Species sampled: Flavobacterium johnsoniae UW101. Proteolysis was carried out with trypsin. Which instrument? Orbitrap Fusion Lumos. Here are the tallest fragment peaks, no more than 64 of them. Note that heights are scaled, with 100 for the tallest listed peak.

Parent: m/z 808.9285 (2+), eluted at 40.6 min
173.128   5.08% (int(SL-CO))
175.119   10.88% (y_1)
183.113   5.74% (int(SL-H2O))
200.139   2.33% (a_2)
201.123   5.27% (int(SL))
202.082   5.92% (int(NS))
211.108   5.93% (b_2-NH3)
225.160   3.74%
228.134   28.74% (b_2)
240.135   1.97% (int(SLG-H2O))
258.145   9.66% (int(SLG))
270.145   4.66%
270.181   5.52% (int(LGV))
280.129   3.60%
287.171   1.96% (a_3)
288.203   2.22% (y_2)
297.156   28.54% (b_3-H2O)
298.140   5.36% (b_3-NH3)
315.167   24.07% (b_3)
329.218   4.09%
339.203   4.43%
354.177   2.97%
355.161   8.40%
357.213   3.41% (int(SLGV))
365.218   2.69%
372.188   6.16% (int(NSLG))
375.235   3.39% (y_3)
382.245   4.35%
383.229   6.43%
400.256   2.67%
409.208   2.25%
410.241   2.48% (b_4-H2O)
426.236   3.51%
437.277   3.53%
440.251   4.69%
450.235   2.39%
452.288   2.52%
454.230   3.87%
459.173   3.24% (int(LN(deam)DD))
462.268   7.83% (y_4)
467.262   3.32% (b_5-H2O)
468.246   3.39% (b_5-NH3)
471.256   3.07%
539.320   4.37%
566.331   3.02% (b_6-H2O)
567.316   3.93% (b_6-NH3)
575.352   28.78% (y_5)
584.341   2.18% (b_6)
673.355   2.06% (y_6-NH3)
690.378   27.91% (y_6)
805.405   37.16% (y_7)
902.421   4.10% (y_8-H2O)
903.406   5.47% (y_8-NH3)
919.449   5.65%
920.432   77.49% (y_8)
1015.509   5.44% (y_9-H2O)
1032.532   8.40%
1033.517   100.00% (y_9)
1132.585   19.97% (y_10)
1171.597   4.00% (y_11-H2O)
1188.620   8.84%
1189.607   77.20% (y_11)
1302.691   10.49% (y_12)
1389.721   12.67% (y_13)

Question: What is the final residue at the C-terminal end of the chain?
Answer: Arginine (R)

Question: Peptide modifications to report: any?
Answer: Yes. On the peptide: deamidation on N8.

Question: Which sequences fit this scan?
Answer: LNSLGVLN(deam)DDISSLR [0.99]

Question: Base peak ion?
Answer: The ion y_9 gives the peak at m/z 1033.517; it corresponds to the last 9 residues (LNDDISSLR), charge 1+.

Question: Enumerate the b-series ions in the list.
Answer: b2, b3 and b6.